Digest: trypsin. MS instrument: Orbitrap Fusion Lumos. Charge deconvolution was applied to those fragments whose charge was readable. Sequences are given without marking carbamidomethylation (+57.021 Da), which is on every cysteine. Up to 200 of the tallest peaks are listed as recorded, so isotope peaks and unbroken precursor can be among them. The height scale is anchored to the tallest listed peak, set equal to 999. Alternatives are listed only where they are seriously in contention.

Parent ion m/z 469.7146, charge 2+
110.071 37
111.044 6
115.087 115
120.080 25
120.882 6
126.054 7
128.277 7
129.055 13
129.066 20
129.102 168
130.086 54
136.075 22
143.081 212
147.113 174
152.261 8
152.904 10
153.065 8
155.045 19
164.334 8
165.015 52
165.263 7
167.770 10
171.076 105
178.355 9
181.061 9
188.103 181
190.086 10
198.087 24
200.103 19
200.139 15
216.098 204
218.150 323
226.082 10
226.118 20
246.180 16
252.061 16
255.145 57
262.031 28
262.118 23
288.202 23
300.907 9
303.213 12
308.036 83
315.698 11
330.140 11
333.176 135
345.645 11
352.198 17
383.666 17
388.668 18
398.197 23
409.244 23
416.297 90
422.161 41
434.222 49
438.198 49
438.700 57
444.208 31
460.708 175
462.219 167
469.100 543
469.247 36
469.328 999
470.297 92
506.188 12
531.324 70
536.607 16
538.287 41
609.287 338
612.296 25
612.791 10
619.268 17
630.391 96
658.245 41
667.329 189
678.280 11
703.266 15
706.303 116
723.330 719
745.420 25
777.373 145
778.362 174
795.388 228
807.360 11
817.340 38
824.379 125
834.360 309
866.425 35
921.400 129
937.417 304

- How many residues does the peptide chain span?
  A total of 8 residues.

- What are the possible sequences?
  NTNFEDAK
Conf.: very strong

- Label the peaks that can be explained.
  - 147.113: y1
- 218.150: y2
- 333.176: y3
- 462.219: y4
- 609.287: y5
- 723.330: y6
- 824.379: y7
- 216.098: b2
- 330.140: b3
- 129.102: y1-H2O
- 130.086: y1-NH3
- 200.139: y2-H2O
- 444.208: y4-H2O
- 706.303: y6-NH3
- 198.087: b2-H2O
- 703.266: b6-H2O
- 188.103: a2
- 460.708: parent-H2O(2+)
- 262.118: internal-NF
- 506.188: internal-NFED
- 120.080: imm F

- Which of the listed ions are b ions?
  b2 and b3.

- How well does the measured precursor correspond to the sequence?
  +0.6 ppm, based on a calculated m/z of 469.7143.